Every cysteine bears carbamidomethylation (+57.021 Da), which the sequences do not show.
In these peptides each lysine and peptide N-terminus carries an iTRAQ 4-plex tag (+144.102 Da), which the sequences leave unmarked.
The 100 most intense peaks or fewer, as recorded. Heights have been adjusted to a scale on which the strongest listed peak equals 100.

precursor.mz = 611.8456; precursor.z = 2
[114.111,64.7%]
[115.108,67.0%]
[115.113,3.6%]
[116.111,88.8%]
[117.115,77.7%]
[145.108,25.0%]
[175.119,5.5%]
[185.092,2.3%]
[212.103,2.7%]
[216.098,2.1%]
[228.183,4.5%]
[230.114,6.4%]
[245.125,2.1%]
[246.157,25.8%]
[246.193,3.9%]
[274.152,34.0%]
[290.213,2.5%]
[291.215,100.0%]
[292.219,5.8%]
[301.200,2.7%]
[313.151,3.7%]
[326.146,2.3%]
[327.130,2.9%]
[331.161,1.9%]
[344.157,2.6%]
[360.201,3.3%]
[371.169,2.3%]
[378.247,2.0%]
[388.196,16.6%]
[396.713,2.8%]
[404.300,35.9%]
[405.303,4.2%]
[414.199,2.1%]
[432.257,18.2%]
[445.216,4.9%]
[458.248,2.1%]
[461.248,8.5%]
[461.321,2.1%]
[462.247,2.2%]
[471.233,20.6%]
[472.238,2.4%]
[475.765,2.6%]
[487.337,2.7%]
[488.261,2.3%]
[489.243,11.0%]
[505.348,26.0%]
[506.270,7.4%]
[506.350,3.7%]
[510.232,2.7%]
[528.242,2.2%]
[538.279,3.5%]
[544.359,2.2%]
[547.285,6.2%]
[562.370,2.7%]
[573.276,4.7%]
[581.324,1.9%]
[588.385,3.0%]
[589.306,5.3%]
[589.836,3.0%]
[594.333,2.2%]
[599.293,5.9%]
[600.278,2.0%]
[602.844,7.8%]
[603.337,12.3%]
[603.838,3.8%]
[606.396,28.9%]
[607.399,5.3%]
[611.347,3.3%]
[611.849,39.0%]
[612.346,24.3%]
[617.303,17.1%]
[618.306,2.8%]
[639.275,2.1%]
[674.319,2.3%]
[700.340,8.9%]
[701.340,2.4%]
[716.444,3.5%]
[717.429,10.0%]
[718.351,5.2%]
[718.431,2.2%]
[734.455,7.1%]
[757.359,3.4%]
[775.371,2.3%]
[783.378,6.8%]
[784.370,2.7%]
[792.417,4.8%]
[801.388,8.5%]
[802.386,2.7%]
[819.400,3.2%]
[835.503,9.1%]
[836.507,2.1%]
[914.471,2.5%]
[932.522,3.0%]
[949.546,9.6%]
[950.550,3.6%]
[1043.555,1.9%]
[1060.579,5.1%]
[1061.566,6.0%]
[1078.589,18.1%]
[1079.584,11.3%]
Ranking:
- ENTQTTIK (confidence 0.99)
PTMs: only the fixed ones
Elemental formula: C46[13C]6H91N13[15N]2O18
Calculated mass: 1221.6809 Da
Explained intensity: 84%
Bond coverage: 7 of 7
Source protein: Heterogeneous nuclear ribonucleoprotein K (Hnrnpk, P61979)
Protein positions: 172-179
Precursor neutral mass: 1221.677 Da
Order taken from the database: none
Annotated peaks: 114.111 tag reporter, 115.108 tag reporter, 115.113 tag reporter, 116.111 tag reporter, 117.115 tag reporter, 145.108 intact tag, 212.103 internal-TQ-H2O, 216.098 internal-NT, 230.114 internal-TQ, 246.157 a1, 274.152 b1, 291.215 y1, 292.219 y1 isotope, 313.151 internal-TQT-H2O, 326.146 internal-NTQ-H2O, 331.161 internal-TQT, 344.157 internal-NTQ, 360.201 a2, 371.169 b2-NH3, 388.196 b2, 404.300 y2, 405.303 y2 isotope, 461.248 a3, 462.247 a3 isotope, 471.233 b3-H2O, 472.238 b3-H2O isotope, 487.337 y3-H2O, 489.243 b3, 505.348 y3, 506.350 y3 isotope, 588.385 y4-H2O, 589.306 a4, 599.293 b4-H2O, 600.278 b4-NH3, 602.844 precursor-H2O++, 603.337 precursor-NH3++, 603.838 precursor-NH3++ isotope, 606.396 y4, 607.399 y4 isotope, 611.849 precursor++, 612.346 precursor++ isotope, 617.303 b4, 618.306 b4 isotope, 700.340 b5-H2O, 701.340 b5-H2O isotope, 716.444 y5-H2O, 717.429 y5-NH3, 718.351 b5, 718.431 y5-NH3 isotope, 734.455 y5, 801.388 b6-H2O, 802.386 b6-H2O isotope, 819.400 b6, 835.503 y6, 836.507 y6 isotope, 914.471 b7-H2O, 932.522 y7-NH3, 949.546 y7, 950.550 y7 isotope

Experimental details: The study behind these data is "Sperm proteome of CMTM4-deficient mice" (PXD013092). Sampled organism(s): Mus musculus. Conditions of this sample: material: sperm; itraq mix: Cmtm4 knockout and wild type. Enzyme used for proteolysis: trypsin. Tandem mass spectra were obtained on Q Exactive.